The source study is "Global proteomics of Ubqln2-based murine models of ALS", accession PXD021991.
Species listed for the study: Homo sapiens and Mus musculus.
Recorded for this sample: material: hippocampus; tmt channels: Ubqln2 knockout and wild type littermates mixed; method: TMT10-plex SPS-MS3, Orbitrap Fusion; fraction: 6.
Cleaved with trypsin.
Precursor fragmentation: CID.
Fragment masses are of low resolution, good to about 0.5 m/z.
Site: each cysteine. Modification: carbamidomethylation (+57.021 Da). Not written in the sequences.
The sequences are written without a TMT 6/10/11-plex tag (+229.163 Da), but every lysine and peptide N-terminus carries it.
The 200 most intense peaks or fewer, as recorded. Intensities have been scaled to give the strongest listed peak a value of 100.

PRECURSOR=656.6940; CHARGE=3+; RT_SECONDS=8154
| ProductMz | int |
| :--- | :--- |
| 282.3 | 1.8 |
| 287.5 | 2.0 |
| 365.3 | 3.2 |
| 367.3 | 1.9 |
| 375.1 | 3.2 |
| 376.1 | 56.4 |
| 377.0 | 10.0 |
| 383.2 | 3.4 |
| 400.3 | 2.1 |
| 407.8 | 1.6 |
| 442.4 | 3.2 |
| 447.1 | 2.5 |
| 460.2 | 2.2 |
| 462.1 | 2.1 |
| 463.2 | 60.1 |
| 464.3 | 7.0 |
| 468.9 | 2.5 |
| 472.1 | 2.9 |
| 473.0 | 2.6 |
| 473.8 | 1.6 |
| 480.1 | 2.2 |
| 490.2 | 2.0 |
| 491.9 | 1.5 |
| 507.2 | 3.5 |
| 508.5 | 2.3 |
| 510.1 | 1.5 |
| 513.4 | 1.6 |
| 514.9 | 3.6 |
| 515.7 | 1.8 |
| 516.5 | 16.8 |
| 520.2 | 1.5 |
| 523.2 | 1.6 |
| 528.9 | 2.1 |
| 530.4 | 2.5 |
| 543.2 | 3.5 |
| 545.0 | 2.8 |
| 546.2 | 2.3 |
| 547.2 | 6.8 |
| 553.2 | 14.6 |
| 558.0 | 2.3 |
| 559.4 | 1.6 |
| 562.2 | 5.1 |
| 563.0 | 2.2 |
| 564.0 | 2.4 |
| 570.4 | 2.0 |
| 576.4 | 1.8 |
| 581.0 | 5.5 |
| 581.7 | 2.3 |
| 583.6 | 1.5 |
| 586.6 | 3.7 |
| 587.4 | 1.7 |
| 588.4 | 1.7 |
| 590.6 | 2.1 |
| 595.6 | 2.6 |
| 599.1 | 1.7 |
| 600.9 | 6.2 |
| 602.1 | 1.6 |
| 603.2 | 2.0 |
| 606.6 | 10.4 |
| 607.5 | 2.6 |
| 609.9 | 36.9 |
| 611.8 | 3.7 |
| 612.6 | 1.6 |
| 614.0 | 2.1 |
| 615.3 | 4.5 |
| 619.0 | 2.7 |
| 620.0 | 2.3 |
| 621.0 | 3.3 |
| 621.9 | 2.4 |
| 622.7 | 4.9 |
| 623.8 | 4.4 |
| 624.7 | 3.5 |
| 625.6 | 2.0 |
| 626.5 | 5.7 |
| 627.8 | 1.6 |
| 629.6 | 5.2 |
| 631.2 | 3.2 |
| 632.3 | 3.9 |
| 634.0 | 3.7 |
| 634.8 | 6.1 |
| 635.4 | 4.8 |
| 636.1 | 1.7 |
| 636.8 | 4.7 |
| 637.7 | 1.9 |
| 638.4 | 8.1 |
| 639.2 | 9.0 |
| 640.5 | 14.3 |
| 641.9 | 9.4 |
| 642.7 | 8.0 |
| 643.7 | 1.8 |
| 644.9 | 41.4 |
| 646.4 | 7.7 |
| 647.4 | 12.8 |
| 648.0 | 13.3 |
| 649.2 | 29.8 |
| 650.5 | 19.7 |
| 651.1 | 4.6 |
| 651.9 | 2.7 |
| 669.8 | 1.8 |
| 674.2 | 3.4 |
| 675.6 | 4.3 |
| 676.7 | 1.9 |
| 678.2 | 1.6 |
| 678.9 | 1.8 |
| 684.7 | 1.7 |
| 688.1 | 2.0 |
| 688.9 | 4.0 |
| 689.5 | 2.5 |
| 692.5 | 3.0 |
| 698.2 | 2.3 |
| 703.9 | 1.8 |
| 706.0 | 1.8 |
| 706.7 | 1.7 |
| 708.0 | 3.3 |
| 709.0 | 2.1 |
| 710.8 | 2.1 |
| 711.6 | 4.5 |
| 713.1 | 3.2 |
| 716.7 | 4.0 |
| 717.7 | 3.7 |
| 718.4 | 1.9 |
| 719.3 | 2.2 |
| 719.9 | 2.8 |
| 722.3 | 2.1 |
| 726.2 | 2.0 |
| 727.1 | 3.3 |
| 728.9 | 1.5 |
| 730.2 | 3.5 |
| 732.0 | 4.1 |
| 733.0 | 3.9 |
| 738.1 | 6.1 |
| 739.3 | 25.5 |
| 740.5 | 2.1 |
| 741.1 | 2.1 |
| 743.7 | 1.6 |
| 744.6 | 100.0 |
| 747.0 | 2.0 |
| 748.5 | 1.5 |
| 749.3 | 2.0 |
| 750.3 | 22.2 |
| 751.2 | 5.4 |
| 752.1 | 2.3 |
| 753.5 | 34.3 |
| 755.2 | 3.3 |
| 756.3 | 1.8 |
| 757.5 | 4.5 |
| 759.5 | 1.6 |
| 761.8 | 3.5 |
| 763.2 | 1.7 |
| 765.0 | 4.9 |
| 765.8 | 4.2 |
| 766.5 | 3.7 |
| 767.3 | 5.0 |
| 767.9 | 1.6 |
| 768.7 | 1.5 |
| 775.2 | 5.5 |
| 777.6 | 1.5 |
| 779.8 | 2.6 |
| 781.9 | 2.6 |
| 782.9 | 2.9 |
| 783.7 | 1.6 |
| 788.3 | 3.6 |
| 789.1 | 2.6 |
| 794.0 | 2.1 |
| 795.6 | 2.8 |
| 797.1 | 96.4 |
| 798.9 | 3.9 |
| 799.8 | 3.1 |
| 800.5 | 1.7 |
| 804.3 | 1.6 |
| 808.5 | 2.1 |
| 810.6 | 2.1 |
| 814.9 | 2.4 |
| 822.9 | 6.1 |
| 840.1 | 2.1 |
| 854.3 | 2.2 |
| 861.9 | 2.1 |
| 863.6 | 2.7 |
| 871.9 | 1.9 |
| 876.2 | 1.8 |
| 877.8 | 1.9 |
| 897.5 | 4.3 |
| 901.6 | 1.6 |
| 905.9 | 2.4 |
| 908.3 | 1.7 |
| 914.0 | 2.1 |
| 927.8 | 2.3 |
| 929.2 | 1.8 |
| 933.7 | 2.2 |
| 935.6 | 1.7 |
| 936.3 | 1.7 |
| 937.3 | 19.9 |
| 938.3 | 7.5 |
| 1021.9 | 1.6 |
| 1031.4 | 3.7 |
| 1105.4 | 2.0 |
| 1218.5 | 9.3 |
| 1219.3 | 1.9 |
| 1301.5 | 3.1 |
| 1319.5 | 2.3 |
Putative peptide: MASGYPTPAITWSK - very high
Modifications: only the fixed ones
Theoretical neutral mass: 1967.0592 Da
Intensity explained: 50%
Species: Mus musculus
Observed mass: 1967.060 Da
Identified fragments:
| m/z | ion |
|---|---|
| 376.1 | y1 +K |
| 463.2 | y2 +S |
| 649.2 | y3 +W |
| 750.3 | y4 +T |
| 1031.4 | y7 +PAI |
| 516.5 | y7++ |
| 739.3 | b5 |
| 937.3 | b7 +PT |
| 1105.4 | b9 +PA |
| 553.2 | b9++ |
| 1218.5 | b10 +I |
| 609.9 | b10++ |
| 1319.5 | b11 +T |
| 753.5 | b12++ +W |
| 797.1 | b13++ +S |
| 744.6 | b12-H2O++ |
| 650.5 | precursor-H2O+++ |
| 377.0 | y1 isotope |
| 464.3 | y2 isotope |
| 740.5 | b5 isotope |
| 751.2 | y4 isotope |
| 938.3 | b7 isotope |
| 1219.3 | b10 isotope |